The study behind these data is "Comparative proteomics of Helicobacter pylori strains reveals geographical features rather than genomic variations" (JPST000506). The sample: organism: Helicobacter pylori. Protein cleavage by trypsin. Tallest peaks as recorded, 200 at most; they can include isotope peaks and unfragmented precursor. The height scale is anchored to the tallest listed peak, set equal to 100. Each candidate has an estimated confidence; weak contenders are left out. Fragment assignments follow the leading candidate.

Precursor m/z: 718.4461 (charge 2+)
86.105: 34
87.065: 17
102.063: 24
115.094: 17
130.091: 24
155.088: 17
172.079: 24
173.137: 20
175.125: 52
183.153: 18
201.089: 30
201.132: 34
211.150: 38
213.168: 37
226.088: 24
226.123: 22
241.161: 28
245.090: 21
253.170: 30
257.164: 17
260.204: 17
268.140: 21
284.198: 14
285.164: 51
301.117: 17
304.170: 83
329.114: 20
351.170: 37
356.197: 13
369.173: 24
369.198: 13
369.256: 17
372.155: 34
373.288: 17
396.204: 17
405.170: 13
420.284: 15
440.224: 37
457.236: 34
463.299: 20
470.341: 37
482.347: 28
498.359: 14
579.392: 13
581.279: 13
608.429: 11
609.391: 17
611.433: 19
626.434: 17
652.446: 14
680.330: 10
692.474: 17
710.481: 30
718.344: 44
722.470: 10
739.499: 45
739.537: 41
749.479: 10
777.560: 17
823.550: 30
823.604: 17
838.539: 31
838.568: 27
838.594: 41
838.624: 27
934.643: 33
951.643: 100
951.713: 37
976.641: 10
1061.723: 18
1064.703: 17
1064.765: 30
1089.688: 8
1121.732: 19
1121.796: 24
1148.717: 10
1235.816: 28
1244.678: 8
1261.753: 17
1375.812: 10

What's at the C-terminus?
K = lysine.

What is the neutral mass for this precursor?
1434.878 Da [(m/z − 1.00728) × 2].

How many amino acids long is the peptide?
A total of 13 residues.

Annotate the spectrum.
260.204 = y2 +IK, 373.288 = y3 +L, 470.341 = y4 +P, 626.434 = y5 +R, 739.537 = y6 +I, 838.594 = y7 +V, 951.643 = y8 +L, 1064.765 = y9 +L, 1121.796 = y10 +G, 1235.816 = y11 +N, 201.089 = b2 +AE, 372.155 = b4 +NG, 130.091 = y1-NH3, 609.391 = y5-NH3, 722.470 = y6-NH3, 934.643 = y8-NH3, 581.279 = b6-NH3, 284.198 = internal GLL, 285.164 = internal NGL, 301.117 = internal ENG, 482.347 = internal LVIR

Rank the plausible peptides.
AENGLLVIRPLIK
Confidence: 99%
Lower-ranked matches: nothing close

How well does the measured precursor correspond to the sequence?
The calculated m/z is 718.4534, so the error is -10.2 ppm.